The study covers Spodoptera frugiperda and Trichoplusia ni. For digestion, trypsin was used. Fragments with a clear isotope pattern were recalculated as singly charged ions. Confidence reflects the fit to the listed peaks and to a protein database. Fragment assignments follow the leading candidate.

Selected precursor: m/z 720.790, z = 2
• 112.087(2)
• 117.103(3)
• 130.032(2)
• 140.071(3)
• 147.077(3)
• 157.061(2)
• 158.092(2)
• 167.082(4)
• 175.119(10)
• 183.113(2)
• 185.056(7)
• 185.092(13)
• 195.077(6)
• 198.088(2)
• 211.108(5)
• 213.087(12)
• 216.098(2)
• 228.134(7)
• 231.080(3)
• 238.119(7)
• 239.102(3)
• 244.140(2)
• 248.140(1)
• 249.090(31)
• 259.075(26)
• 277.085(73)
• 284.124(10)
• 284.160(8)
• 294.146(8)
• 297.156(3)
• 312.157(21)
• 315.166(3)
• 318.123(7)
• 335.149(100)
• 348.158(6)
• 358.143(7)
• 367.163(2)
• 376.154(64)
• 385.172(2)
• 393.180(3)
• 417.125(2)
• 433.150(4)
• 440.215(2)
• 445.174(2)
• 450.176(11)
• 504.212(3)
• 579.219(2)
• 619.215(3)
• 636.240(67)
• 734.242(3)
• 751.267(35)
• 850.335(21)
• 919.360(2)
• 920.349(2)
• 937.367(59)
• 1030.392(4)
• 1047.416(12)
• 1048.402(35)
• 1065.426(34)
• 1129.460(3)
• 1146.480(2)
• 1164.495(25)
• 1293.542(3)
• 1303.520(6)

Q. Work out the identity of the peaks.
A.
y1	175.12
y2	335.15
y3	450.18
y4	579.22
y5	636.24
y6	751.27
y7	850.34
y8	937.37
y9	1065.43
y10	1164.50
y11	1293.54
b2	277.09
b3	376.15
b4	504.21
y1-NH3	158.09
y2-NH3	318.12
y3-NH3	433.15
y5-NH3	619.22
y6-NH3	734.24
y8-H2O	919.36
y8-NH3	920.35
y9-H2O	1047.42
y9-NH3	1048.40
y10-H2O	1146.48
b2-CH4SO	213.09
b2-H2O	259.08
b3-CH4SO	312.16
b3-H2O	358.14
b4-CH4SO	440.22
a2	249.09
a3	348.16
int(QS-H2O)	198.09
int(QS)	216.10
int(VQ)	228.13
int(VQS-H2O)	297.16
int(VQS)	315.17
int(DGED)	417.13
immonium R-NH3	112.09

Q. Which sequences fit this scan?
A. M[Oxidation]EVQSVDGEDC[Carbamidomethyl]R
Certainty: 0.99

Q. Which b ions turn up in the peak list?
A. b2, b3 and b4.